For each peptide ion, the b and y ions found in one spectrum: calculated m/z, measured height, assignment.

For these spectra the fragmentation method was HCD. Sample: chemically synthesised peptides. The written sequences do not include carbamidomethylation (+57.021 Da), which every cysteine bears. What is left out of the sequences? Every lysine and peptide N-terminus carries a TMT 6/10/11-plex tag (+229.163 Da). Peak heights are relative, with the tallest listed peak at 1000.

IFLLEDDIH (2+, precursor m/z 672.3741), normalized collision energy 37
156.08:1000 [y1+]
269.16:160 [y2+]
343.25:190 [b1+]
384.19:30 [y3+]
490.32:180 [b2+]
603.41:250 [b3+]
716.49:170 [b4+]
845.53:70 [b5+]
960.56:90 [b6+]
1075.59:490 [b7+]
1188.67:50 [b8+]

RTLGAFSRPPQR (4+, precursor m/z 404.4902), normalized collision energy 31
175.12:510 [y1+]
193.64:110 [b1++]
200.62:20 [y3++]
244.16:60 [b2++]
249.15:240 [y4++]
296.50:20 [y7+++]
300.71:20 [b3++]
303.18:60 [y2+]
327.20:30 [y5++]
329.22:40 [b4++]
364.73:200 [b5++]
370.71:180 [y6++]
373.56:670 [b8+++]
400.23:680 [y3+]
405.91:160 [b9+++]
438.27:330 [b6++]
444.25:480 [y7++]
479.76:250 [y8++]
480.95:270 [b11+++]
481.78:270 [b7++]
497.28:980 [y4+]
508.28:1000 [y9++]
559.84:40 [b8++]
564.82:170 [y10++]
615.34:110 [y11++]
728.46:40 [b5+]
962.56:20 [b7+]

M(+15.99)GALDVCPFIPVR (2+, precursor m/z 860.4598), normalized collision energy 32
175.12:400 [y1+]
274.19:20 [y2+]
371.24:510 [y3+]
377.21:180 [b1+]
434.23:40 [b2+]
484.32:60 [y4+]
505.26:100 [b3+]
618.35:90 [b4+]
631.39:20 [y5+]
728.45:290 [y6+]
733.38:320 [b5+]
832.44:180 [b6+]
888.48:210 [y7+]
987.54:1000 [y8+]
992.47:230 [b7+]
1102.57:250 [y9+]
1215.66:170 [y10+]
1236.60:80 [b9+]
1286.69:300 [y11+]
1343.71:420 [y12+]
1349.68:80 [b10+]
1545.80:40 [b12+]

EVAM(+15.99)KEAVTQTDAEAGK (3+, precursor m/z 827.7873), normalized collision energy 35
217.15:11 [y2++]
359.21:516 [b1+]
376.28:263 [y1+]
433.30:610 [y2+]
504.33:811 [y3+]
517.31:42 [b5++]
529.32:242 [b3+]
581.83:179 [b6++]
617.35:358 [b7++]
633.38:421 [y4+]
666.88:358 [b8++]
704.41:1000 [y5+]
717.41:200 [b9++]
781.44:137 [b10++]
819.44:663 [y6+]
831.96:53 [b11++]
889.47:295 [b12++]
903.50:179 [y13++]
920.49:610 [y7+]
924.99:95 [b13++]
977.02:21 [y14++]
989.51:105 [b14++]
1025.03:32 [b15++]
1048.55:337 [y8+]
1053.54:42 [b16++]
1062.07:42 [y16++]
1149.59:642 [y9+]
1233.69:42 [b7+]
1248.66:189 [y10+]
1319.70:158 [y11+]
1332.76:42 [b8+]
1448.74:63 [y12+]

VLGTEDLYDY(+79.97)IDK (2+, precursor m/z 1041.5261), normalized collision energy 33
329.24:550 [b1+]
376.28:1000 [y1+]
442.32:410 [b2+]
491.30:200 [y2+]
499.34:140 [b3+]
600.39:120 [b4+]
604.39:90 [y3+]
729.43:180 [b5+]
844.46:470 [b6+]
847.42:280 [y4+]
877.41:60 [y12++]
957.55:180 [b7+]
962.44:170 [y5+]
1125.51:170 [y6+]
1235.64:260 [b9+]
1238.59:240 [y7+]
1353.62:80 [y8+]
1640.73:90 [y11+]
1706.78:200 [b12+]
1753.81:140 [y12+]

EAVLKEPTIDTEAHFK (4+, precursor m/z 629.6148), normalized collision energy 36
330.71:500 [y3++]
359.21:50 [b1+]
366.22:230 [y4++]
376.28:440 [y1+]
430.25:60 [b2+]
430.75:40 [y5++]
463.25:10 [y10+++]
481.27:180 [y6++]
500.33:180 [b5++]
523.34:1000 [y2+]
529.32:110 [b3+]
538.78:20 [y7++]
564.86:470 [b6++]
595.32:10 [y8++]
613.38:40 [b7++]
625.35:150 [y12+++]
642.40:80 [b4+]
645.85:20 [y9++]
660.40:340 [y3+]
663.91:270 [b8++]
665.04:70 [b14+++]
694.37:80 [y10++]
714.06:20 [b15+++]
720.45:150 [b9++]
731.44:140 [y4+]
777.96:670 [b10++]
828.48:180 [b11++]
860.48:30 [y5+]
893.01:550 [b12++]
928.52:470 [b13++]
961.53:40 [y6+]
999.66:20 [b5+]
1076.56:50 [y7+]
1128.70:30 [b6+]
1387.74:10 [y10+]

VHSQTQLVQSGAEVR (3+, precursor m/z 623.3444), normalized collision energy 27
175.12:40 [y1+]
274.19:90 [y2+]
329.24:10 [b1+]
341.20:130 [b4++]
373.69:50 [y7++]
391.72:140 [b5++]
403.23:30 [y3+]
423.23:30 [y8++]
455.75:990 [b6++]
466.30:70 [b2+]
474.27:30 [y4+]
512.29:1000 [b7++]
531.29:170 [y5+]
543.80:10 [y10++]
553.33:60 [b3+]
561.83:290 [b8++]
594.32:10 [y11++]
618.32:370 [y6+]
625.86:100 [b9++]
669.37:30 [b10++]
681.39:60 [b4+]
746.38:460 [y7+]
782.44:40 [b5+]
797.92:10 [b13++]
845.45:260 [y8+]
847.46:20 [b14++]
910.49:40 [b6+]
958.53:110 [y9+]
1023.58:30 [b7+]
1086.59:30 [y10+]
1122.65:30 [b8+]
1187.64:20 [y11+]

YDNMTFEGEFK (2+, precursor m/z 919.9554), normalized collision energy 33
376.28:600 [y1+]
393.23:370 [b1+]
508.26:1000 [b2+]
523.34:630 [y2+]
622.30:360 [b3+]
652.39:120 [y3+]
709.41:640 [y4+]
753.34:310 [b4+]
838.45:280 [y5+]
854.39:320 [b5+]
985.52:330 [y6+]
1001.46:220 [b6+]
1086.57:290 [y7+]
1130.50:320 [b7+]
1187.52:80 [b8+]
1217.61:100 [y8+]
1316.57:240 [b9+]
1331.65:280 [y9+]
1446.68:100 [y10+]
1463.64:80 [b10+]

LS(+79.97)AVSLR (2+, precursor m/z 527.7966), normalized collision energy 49
175.12:1000 [y1+]
288.20:120 [y2+]
343.25:250 [b1+]
375.24:130 [y3+]
474.30:50 [y4+]
510.25:10 [b2+]
545.34:110 [y5+]
680.36:10 [b4+]